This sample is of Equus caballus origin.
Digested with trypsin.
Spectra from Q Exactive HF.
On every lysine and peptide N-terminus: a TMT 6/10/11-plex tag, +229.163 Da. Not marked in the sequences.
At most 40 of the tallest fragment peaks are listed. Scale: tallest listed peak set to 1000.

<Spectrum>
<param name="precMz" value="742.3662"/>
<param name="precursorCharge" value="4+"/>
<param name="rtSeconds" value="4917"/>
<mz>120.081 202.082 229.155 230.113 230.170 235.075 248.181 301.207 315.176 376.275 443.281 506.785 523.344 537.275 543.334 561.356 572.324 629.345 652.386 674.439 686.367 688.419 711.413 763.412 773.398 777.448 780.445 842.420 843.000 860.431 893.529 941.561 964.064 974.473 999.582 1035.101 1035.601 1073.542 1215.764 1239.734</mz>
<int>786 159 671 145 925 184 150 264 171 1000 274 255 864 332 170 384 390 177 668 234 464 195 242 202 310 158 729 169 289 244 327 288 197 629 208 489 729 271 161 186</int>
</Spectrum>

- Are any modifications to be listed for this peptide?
  Yes, modified as follows: oxidation on M13.

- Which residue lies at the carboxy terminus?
  Lysine, symbol K.

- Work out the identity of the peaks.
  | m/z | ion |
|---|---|
| 120.081 | immonium F |
| 202.082 | internal-SN |
| 230.113 | internal-QT |
| 230.170 | cleaved tag |
| 235.075 | internal-SM[Oxidation] |
| 301.207 | b1 |
| 376.275 | y1 |
| 443.281 | b3 |
| 523.344 | y2 |
| 572.324 | b4 |
| 629.345 | b5 |
| 652.386 | y3 |
| 686.367 | b6 |
| 763.412 | y4-NH3 |
| 773.398 | b7 |
| 780.445 | y4 |
| 842.420 | b8-H2O |
| 860.431 | b8 |
| 893.529 | y5 |
| 974.473 | b9 |
| 1073.542 | b10 |

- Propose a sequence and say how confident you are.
  AAAEGGSSNVFSM[Oxidation]FDQTQIQEFK
Posterior probability: 99%
Next best: nothing close
Likely interfering peptide: ALESPERPFLAILGGAK (3+, m/z 743.10): b3 543.334, y4 561.356, y5 674.439, y10 1215.764